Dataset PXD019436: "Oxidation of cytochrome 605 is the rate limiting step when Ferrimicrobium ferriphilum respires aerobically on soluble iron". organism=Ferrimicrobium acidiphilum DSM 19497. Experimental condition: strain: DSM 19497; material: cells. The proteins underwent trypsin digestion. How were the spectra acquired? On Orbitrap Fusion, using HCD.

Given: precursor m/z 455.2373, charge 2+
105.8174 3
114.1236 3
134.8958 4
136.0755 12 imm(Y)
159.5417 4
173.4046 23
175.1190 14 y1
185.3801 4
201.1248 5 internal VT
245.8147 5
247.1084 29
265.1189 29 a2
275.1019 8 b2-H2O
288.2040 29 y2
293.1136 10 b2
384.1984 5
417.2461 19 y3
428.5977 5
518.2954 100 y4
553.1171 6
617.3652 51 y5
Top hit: EYVTELR
Estimated confidence: 0.99
Other candidates: none
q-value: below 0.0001
From protein: Aspartyl/glutamyl-tRNA(Asn/Gln) amidotransferase subunit B (gatB, A0A0D8FYL8)
Residues: 179-185